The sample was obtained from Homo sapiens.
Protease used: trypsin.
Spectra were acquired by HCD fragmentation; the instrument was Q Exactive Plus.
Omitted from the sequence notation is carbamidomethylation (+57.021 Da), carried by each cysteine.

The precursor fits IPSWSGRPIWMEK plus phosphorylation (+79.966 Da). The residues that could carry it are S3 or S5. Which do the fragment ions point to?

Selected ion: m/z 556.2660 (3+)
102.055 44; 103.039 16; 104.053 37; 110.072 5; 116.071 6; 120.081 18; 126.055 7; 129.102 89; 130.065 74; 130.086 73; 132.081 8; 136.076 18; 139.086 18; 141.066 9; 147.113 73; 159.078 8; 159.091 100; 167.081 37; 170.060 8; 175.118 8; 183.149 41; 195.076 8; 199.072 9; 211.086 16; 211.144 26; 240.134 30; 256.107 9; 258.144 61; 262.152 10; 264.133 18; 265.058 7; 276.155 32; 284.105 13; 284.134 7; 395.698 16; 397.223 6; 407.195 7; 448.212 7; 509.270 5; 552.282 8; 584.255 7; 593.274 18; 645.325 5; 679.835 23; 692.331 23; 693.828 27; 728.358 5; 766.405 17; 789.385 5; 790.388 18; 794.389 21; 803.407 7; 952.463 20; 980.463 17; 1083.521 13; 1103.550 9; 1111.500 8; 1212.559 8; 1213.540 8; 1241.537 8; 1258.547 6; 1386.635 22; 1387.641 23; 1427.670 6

Checked against y9++ at 552.282, y10++ at 645.325 and y9 at 1103.550: S3 fits, no fit for S5. The location is S3: IPS[Phospho]WSGRPIWMEK.

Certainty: 99%
Labelled peaks: 147.113 [y1]; 276.155 [y2]; 407.195 [y3]; 593.274 [y4]; 803.407 [y6]; 1103.550 [y9]; 552.282 [y9++]; 645.325 [y10++]; 211.144 [b2]; 129.102 [y1-H2O]; 130.086 [y1-NH3]; 258.144 [y2-H2O]; 679.835 [y11-H3PO4++]; 728.358 [y12-H3PO4++]; 766.405 [b7-H3PO4]; 183.149 [a2]; 265.058 [int. PS[Phospho]]; 397.223 [int. PIW]; 102.055 [imm E]; 104.053 [imm M]; 159.091 [imm W]